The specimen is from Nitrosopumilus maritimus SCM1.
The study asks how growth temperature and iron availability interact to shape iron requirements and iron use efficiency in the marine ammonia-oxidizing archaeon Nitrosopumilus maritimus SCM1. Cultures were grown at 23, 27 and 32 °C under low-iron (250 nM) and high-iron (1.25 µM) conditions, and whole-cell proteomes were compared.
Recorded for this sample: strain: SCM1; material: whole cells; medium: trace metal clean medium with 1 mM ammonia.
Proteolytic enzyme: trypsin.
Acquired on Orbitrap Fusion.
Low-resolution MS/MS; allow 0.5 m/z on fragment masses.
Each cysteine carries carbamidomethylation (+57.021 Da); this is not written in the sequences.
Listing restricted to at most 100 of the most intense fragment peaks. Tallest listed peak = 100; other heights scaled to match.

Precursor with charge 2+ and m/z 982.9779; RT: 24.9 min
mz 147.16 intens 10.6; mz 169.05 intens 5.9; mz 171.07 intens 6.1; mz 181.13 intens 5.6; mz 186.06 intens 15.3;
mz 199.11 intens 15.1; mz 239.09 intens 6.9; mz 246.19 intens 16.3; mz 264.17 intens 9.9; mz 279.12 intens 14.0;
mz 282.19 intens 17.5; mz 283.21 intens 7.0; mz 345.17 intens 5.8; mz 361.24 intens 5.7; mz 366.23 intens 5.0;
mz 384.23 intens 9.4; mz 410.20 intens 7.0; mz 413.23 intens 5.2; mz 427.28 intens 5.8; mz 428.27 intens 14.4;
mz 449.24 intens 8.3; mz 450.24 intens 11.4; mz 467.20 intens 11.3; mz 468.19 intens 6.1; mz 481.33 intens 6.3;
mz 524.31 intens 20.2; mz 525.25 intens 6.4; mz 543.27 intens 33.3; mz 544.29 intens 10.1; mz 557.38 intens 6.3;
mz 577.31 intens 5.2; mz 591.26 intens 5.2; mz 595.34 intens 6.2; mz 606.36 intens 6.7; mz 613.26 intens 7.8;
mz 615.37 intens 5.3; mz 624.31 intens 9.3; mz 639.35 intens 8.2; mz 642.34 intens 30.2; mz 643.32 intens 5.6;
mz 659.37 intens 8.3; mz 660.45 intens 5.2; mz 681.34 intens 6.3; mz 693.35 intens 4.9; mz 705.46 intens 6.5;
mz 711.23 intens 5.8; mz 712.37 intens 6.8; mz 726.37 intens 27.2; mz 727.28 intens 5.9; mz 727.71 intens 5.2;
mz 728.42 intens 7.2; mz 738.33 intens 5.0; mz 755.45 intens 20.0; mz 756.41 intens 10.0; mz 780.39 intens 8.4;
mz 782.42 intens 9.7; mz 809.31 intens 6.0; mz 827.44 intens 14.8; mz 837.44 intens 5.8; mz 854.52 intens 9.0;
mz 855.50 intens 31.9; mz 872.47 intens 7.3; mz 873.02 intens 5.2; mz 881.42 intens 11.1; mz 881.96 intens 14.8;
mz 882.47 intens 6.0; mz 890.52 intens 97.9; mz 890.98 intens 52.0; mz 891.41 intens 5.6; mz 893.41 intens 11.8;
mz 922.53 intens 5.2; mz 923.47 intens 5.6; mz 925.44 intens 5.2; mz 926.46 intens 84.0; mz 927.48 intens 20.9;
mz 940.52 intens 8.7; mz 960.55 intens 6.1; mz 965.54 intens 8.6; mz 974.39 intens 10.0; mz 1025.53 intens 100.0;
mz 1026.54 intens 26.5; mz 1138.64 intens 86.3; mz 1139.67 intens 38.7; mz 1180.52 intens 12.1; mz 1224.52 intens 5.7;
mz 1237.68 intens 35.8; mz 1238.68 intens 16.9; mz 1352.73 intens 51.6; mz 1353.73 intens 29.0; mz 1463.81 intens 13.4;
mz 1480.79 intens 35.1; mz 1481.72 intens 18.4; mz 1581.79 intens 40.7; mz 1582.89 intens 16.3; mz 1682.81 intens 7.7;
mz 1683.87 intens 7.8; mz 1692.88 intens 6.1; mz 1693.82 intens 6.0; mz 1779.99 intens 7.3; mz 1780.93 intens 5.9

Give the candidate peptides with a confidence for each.
1) ANPTTQDVIVAESDYDVK | 99%

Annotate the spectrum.
147.16 → y1
169.05 → b2-NH3
186.06 → b2
246.19 → y2
283.21 → b3
361.24 → y3
366.23 → b4-H2O
384.23 → b4
467.20 → b5-H2O
524.31 → y4
525.25 → y4 iso1
595.34 → b6-H2O
613.26 → b6
639.35 → y5
711.23 → b7-NH3
726.37 → y6
727.28 → y6 iso1
728.42 → b7
782.42 → y14-H2O++
809.31 → b8-H2O
827.44 → b8
837.44 → y7-H2O
855.50 → y7
890.52 → y16++
922.53 → b9-H2O
923.47 → b9-NH3
926.46 → y8
927.48 → y8 iso1
940.52 → b9
1025.53 → y9
1026.54 → y9 iso1
1138.64 → y10
1139.67 → y10 iso1
1237.68 → y11
1238.68 → y11 iso1
1352.73 → y12
1353.73 → y12 iso1
1463.81 → y13-NH3
1480.79 → y13
1481.72 → y13 iso1
1581.79 → y14
1582.89 → y14 iso1
1682.81 → y15
1683.87 → y15 iso1
1779.99 → y16
1780.93 → y16 iso1